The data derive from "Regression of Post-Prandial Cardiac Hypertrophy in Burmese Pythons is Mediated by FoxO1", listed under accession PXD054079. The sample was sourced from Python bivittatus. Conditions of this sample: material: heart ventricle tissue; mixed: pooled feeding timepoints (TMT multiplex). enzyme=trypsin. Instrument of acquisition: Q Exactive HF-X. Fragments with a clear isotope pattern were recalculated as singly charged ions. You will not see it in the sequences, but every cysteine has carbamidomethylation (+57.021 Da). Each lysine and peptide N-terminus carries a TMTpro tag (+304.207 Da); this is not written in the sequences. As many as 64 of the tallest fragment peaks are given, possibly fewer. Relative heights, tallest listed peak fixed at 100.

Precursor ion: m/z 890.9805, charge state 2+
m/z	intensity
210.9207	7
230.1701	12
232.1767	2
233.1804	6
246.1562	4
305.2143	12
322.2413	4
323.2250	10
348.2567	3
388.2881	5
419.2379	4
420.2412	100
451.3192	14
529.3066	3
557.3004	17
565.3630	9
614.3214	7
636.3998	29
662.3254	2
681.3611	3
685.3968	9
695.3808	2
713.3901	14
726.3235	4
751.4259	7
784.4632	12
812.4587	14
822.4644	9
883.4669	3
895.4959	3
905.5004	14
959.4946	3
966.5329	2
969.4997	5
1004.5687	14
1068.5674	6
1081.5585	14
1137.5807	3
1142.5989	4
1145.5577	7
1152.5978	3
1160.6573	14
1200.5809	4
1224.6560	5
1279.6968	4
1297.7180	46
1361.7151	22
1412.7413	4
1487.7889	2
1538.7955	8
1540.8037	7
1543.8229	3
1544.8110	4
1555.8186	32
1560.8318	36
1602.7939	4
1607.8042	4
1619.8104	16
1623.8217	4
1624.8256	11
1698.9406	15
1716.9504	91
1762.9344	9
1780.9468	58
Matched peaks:
451.3192 y1
565.3630 y2
636.3998 y3
751.4259 y4
822.4644 y5
969.4997 y6
1068.5674 y7
1224.6560 y9
1361.7151 y10
681.3611 y10 2+
420.2412 b1
557.3004 b2
614.3214 b3
713.3901 b4
812.4587 b5
959.4946 b6
1145.5577 b8
905.5004 y6-CH4SO
1004.5687 y7-CH4SO
1160.6573 y9-CH4SO
1297.7180 y10-CH4SO
695.3808 b4-H2O
895.4959 b6-CH4SO
966.5329 b7-CH4SO
1081.5585 b8-CH4SO
1152.5978 b9-CH4SO
529.3066 a2
685.3968 a4
784.4632 a5
1780.9468 p
305.2143 whole tag
Match: N[+0.9840]HGVVM[+15.9949]ADANK (very high, 99%)
Molecular formula: C63[13C]14H127N17[15N]4O24S
Matched intensity: 59%
Cleavages seen: 10 of 10
Species: Python bivittatus
Precursor neutral mass: 1779.946 Da